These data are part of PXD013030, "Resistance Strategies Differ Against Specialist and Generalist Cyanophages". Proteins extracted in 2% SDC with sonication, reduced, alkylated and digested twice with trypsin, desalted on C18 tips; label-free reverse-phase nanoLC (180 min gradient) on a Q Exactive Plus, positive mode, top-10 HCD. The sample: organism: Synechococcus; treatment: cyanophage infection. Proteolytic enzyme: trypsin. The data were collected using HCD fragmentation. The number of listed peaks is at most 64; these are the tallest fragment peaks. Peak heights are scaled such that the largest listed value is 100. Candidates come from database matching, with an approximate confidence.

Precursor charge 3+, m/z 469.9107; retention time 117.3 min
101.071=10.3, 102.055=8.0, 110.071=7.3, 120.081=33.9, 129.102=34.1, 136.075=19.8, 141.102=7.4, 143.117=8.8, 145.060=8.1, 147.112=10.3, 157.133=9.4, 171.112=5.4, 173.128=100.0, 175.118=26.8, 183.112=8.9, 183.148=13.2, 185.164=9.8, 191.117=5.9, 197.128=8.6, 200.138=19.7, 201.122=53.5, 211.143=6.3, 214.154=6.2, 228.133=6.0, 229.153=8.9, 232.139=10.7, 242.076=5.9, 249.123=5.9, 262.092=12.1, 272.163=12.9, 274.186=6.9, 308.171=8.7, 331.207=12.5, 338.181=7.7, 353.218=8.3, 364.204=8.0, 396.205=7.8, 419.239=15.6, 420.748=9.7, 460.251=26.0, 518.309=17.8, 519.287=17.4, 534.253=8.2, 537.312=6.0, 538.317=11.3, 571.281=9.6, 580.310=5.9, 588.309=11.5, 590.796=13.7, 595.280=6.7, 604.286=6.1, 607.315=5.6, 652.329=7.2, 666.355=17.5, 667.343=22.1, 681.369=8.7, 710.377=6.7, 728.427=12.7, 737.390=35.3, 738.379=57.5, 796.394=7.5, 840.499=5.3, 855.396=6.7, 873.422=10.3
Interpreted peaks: 175.12 y1+ | 232.14 y2+ | 331.21 y3+ | 460.25 y4+ | 588.31 y5+ | 873.42 y8+ | 534.25 y9++ | 590.80 y10++ | 228.13 b2+ | 571.28 y5-NH3+ | 200.14 a2+ | 101.07 immonium Q | 102.06 immonium E | 110.07 immonium H
Suggested sequence: NLLH(+57.02)GPMQEVGR, low, 60%; NLLHGPM(+57.02)QEVGR, very low, 15%; another sequence or form, very low, 25%
The site of the modification is ambiguous.